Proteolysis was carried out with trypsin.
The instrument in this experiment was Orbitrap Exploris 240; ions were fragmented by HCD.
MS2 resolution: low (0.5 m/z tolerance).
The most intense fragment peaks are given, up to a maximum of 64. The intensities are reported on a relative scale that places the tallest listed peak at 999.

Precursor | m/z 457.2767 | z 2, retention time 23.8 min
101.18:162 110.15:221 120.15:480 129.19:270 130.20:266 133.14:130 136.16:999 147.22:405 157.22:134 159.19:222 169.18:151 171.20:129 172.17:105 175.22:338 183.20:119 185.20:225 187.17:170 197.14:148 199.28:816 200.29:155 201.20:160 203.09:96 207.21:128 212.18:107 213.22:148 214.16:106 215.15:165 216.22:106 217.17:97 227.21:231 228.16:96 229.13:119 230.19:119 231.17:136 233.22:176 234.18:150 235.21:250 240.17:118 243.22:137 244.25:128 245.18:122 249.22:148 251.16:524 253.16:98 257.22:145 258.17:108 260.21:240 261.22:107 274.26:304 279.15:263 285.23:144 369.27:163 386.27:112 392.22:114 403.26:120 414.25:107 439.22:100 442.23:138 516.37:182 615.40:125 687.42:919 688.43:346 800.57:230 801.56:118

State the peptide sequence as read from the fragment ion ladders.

With m/z 457.2767 and charge 2+, the precursor has a neutral mass of 912.539 Da.

Beginning at water plus a proton (19.018), read the y ions from the C-terminus:
y1 175.22: +156.20 = R
y2 274.26: +99.04 = V
y3 403.26: +129.00 = E
y4 516.37: +113.11 = L/I
y6 687.42: +171.05 = possibly G + N
y7 800.57: +113.15 = L/I
From the last y ion up to MH+: 112.98 = L/I

Sequence with mass gaps: LL{171.05}LEVR. L stands for leucine or isoleucine, which have the same mass.

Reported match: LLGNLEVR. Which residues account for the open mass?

171.05 Da is GN, whose residues add up to 171.064.
The peptide's calculated mass is 912.539 Da.

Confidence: fairly confident, 90%
Alternatives: IGNLLLDR - doubtful, 10%
Labelled peaks (best match): y1-H2O (157.22) | y1 (175.22) | a2 (199.28) | b2 (227.21) | y2-NH3 (257.22) | y2 (274.26) | y3-NH3 (386.27) | y3 (403.26) | y4 (516.37) | y6 (687.42) | y6 iso1 (688.43) | y7 (800.57) | y7 iso1 (801.56)